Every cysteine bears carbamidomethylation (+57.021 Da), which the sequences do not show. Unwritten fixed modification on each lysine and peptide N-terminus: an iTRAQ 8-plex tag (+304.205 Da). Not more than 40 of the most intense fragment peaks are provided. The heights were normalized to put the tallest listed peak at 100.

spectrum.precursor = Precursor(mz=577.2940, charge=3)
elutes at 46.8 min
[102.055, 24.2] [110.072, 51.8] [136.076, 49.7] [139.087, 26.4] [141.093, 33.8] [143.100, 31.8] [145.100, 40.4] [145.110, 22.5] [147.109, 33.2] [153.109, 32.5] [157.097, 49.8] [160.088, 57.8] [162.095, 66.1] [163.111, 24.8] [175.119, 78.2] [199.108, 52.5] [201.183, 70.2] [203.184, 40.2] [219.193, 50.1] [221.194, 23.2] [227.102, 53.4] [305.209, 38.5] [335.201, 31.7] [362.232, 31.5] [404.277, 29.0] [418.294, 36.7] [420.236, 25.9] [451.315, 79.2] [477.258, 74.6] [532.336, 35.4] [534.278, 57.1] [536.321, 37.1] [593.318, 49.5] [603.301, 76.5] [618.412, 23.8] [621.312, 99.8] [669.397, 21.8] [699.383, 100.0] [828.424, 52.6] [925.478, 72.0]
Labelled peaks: 175.119 -> y1 +R; 536.321 -> y4 +TLF; 699.383 -> y5 +Y; 828.424 -> y6 +E; 925.478 -> y7 +P; 362.232 -> b1 +G; 477.258 -> b2 +D; 534.278 -> b3 +G; 621.312 -> b4 +S; 603.301 -> b4-H2O; 593.318 -> a4; 102.055 -> imm E; 136.076 -> imm Y
Best candidate: GDGSPSPEYTLFR
ID confidence: secure, 99%
Precursor mass error: -1.4 ppm; Matched intensity: 43%; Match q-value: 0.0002; From protein: Basal cell adhesion molecule (BCAM, P50895); Residues: 293-305; Species: Homo sapiens; Neutral mass: 1728.860 Da; Residues the ladder does not order: P5-S6, T10-F12

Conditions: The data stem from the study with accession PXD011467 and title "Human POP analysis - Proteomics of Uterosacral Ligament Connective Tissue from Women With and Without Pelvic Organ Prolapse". The sample comes from Homo sapiens. Tissue ground in liquid nitrogen, extracted in SDS/DTT/Tris buffer at 95 °C with sonication, tryptic digestion, iTRAQ labelling, LC-MS/MS on a Q Exactive. Sample conditions: material: uterosacral ligament connective tissue. The proteins were cleaved with trypsin. Analysis was carried out on Q Exactive.